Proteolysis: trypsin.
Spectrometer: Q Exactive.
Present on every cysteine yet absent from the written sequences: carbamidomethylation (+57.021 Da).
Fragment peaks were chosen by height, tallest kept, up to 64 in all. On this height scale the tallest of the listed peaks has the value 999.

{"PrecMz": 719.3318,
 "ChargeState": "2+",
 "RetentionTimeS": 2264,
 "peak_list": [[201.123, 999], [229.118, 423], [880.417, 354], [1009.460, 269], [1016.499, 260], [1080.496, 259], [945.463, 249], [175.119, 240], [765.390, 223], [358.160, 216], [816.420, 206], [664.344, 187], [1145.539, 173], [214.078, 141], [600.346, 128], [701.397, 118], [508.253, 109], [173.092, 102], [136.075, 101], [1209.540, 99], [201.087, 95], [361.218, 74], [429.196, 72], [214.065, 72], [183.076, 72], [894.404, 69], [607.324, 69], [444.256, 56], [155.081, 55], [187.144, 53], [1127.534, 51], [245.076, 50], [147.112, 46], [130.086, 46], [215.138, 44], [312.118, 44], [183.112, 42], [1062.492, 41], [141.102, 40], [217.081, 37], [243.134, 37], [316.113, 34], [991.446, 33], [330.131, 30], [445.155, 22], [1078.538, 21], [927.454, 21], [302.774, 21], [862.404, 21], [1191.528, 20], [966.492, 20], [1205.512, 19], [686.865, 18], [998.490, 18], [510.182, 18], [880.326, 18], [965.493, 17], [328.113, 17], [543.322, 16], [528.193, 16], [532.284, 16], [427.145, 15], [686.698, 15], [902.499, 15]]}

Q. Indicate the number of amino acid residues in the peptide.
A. Residues: 13.

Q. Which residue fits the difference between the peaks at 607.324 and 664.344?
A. The observed gap, 57.020, agrees with the residue mass of glycine (G), 57.021.

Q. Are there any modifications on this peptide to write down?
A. Yes, modified as follows: oxidation on M10.

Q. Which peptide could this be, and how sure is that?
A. DIEAEDTGVM[Oxidation]SVR - very high

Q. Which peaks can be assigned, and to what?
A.
a2 201.123
b2 229.118
y8 880.417
y9 1009.460
y10-CH4SO 1016.499
y10 1080.496
y9-CH4SO 945.463
y1 175.119
y7 765.390
b3 358.160
y8-CH4SO 816.420
y6 664.344
y11-CH4SO 1145.539
y6-CH4SO 600.346
y7-CH4SO 701.397
y4 508.253
EA-CO internal 173.092
y11 1209.540
EA internal 201.087
y3 361.218
b4 429.196
EA-H2O internal 183.076
y5 607.324
y4-CH4SO 444.256
ED internal 245.076
IE-CO internal 215.138
EAE-H2O internal 312.118
y10-H2O 1062.492
DT internal 217.081
IE internal 243.134
AED internal 316.113
y9-H2O 991.446
EAE internal 330.131
EAED internal 445.155
y8-H2O 862.404
y11-H2O 1191.528
y5-CH4SO 543.322

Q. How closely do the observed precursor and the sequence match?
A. We calculate m/z 719.3299, so the error is +2.6 ppm.

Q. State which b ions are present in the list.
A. b2, b3 and b4.

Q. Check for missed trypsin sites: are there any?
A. Count: 0.

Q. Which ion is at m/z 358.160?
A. At m/z 358.160 the ion is b3, which denotes the first 3 residues (DIE), charge 1+.